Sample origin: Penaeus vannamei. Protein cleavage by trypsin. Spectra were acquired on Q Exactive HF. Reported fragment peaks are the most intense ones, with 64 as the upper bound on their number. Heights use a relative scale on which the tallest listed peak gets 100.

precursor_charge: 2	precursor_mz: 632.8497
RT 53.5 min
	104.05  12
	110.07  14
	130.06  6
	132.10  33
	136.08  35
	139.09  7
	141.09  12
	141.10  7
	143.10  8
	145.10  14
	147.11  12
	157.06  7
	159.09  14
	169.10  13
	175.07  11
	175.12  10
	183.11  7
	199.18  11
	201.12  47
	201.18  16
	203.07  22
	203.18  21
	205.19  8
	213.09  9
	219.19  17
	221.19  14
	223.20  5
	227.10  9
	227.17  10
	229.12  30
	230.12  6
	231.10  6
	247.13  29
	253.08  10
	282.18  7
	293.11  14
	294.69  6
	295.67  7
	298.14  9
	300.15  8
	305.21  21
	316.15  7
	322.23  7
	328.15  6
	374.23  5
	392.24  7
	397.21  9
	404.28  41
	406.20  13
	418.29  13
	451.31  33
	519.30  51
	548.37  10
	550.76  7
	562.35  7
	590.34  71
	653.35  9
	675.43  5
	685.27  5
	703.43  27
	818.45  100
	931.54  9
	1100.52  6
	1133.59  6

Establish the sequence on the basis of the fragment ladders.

The precursor is at m/z 632.8497, its charge is 2+, and its neutral mass is 1263.685 Da.

Here is the b series, read from the N-terminus and starting from a proton (1.007):
b1 404.28: +403.27 = V with the terminal +304.21
b2 519.30: +115.02 = D
b3 590.34: +71.04 = A
b4 703.43: +113.09 = L/I
b5 818.45: +115.02 = D
b6 931.54: +113.09 = L/I
b8 1133.59: +202.05 = a gap that could be D + S
End of the b ladder to MH+ - H2O: 113.09 = L/I

So far the sequence reads [iTRAQ8plex]-VDALDL{202.05}L, with masses in place of the unread parts. L stands for leucine or isoleucine, which have the same mass.

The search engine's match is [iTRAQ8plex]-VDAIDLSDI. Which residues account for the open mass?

202.05 Da is SD, whose residues add up to 202.059.
Calculated mass 1263.687 Da; observed 1263.685 Da.

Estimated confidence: almost certain
Fragment annotation: y1 at 132.10, SD-CO internal at 175.07, LS-H2O internal at 183.11, LS internal at 201.12, SD internal at 203.07, y2-H2O at 229.12, y2 at 247.13, DAI internal at 300.15, tag ion at 305.21, y3-H2O at 316.15, b1 at 404.28, b2 at 519.30, a3 at 562.35, b3 at 590.34, a4 at 675.43, b4 at 703.43, b5 at 818.45, b6 at 931.54, b8 at 1133.59